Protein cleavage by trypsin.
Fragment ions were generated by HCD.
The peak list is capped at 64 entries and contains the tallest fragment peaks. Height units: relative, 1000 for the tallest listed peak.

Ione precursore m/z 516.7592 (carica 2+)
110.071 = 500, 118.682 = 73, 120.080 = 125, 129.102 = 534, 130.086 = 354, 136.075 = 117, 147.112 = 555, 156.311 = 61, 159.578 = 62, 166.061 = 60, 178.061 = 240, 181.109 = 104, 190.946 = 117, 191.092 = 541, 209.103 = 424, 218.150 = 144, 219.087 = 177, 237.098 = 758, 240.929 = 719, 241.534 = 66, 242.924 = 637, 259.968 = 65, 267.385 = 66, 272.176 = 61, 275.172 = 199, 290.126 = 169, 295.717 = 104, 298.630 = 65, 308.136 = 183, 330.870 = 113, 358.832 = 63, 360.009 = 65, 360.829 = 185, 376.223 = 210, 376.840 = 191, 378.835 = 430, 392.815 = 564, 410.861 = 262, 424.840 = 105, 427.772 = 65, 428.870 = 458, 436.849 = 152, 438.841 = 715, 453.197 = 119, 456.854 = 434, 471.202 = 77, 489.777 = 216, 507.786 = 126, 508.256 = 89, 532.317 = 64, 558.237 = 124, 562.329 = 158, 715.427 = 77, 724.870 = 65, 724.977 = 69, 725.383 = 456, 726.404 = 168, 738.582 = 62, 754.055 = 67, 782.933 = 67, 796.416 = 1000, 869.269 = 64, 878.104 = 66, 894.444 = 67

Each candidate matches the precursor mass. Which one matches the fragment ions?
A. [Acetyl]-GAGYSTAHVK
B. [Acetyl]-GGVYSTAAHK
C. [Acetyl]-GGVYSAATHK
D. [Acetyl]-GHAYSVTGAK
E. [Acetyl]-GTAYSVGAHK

D, which is [Acetyl]-GHAYSVTGAK. Series b and y, matched ions: 1 for A, 1 for B, 1 for C, 11 for D and 1 for E.

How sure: 99%
Fragment annotation:
796.42	y8
237.10	b2
147.11	y1
129.10	y1-H2O
110.07	H immonium
725.38	y7
209.10	a2
130.09	y1-NH3
376.22	y4
275.17	y3
308.14	b3
219.09	b2-H2O
290.13	b3-H2O
562.33	y6
218.15	y2
558.24	b5
136.08	Y immonium
471.20	b4